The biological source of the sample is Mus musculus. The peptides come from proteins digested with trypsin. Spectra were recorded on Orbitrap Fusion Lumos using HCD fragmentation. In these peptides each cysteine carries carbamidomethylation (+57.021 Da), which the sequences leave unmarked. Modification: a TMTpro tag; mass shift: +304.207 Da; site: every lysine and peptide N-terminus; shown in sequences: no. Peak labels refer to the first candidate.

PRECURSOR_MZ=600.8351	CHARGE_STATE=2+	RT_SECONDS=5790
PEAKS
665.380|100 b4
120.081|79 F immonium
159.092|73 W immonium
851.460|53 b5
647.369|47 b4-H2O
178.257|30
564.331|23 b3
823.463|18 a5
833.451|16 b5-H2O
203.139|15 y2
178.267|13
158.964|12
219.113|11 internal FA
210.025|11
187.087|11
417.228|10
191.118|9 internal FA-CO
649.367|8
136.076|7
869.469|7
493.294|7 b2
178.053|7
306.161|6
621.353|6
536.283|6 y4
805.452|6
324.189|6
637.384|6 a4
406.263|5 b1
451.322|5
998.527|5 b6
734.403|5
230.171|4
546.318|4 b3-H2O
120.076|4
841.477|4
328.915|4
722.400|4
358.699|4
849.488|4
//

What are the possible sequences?
TSATWFAL [99%]

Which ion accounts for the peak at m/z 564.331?
m/z 564.331 is due to b3, that is, the first 3 residues (TSA), charge 1+.

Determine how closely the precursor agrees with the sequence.
Calculation gives m/z 600.8328, hence an error of +3.8 ppm.

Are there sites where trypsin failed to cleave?
None present.